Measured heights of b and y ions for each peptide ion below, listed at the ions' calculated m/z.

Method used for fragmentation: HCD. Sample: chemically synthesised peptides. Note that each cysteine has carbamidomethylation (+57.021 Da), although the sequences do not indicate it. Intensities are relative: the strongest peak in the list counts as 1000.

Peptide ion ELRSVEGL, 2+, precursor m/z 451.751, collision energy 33
714.38; 1000 = b6+
132.10; 960 = y1+
189.12; 940 = y2+
771.40; 730 = b7+
585.34; 430 = b5+
660.37; 200 = y6+
486.27; 190 = b4+
399.24; 120 = b3+
773.45; 40 = y7+
243.13; 20 = b2+
318.17; 20 = y3+

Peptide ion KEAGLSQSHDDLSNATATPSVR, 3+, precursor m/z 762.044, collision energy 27
731.40; 1000 = y7+
584.77; 788 = b11++
777.36; 712 = b15++
630.36; 621 = y6+
458.27; 561 = y4+
641.31; 470 = b12++
802.44; 439 = y8+
1003.52; 439 = y10+
559.32; 424 = y5+
742.36; 424 = y14++
741.84; 409 = b14++
1013.99; 379 = y20++
684.82; 364 = b13++
916.48; 333 = y9+
1078.51; 258 = y21++
527.25; 227 = b10++
827.89; 197 = b16++
893.42; 167 = y17++
978.47; 136 = y19++
175.12; 121 = y1+
499.29; 121 = b5+
785.88; 121 = y15++
863.41; 121 = b17++
913.93; 106 = b18++
329.18; 91 = b3+
1116.60; 91 = y11+
258.14; 76 = b2+
469.74; 76 = b9++
586.32; 61 = b6+
714.38; 61 = b7+
801.41; 61 = b8+
949.96; 61 = y18++
1231.63; 61 = y12+
849.91; 45 = y16++
938.47; 45 = b9+
1005.97; 45 = b20++
386.20; 30 = b4+
1168.52; 30 = b11+
1281.61; 30 = b12+
1346.65; 30 = y13+
361.22; 15 = y3+

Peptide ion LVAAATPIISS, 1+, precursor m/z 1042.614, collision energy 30
516.30; 1000 = y5+
527.32; 360 = b6+
284.20; 330 = b3+
355.23; 300 = b4+
426.27; 260 = b5+
306.17; 180 = y3+
617.35; 180 = y6+
213.16; 140 = b2+
737.46; 110 = b8+
624.37; 100 = b7+

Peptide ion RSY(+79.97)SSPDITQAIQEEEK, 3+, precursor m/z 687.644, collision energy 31
873.31; 1000 = b7+
846.42; 480 = y7+
775.38; 360 = y6+
661.23; 310 = b5+
986.40; 300 = b8+
662.30; 220 = y5+
544.23; 210 = b9++
974.48; 190 = y8+
1075.53; 180 = y9+
534.24; 140 = y4+
643.77; 130 = b11++
147.11; 100 = y1+
493.70; 70 = b8++
276.16; 60 = y2+
405.20; 40 = y3+
437.16; 40 = b7++
1286.54; 40 = b11+
574.20; 30 = b4+
1087.45; 30 = b9+
487.74; 20 = y8++
538.27; 10 = y9++
700.32; 10 = b12++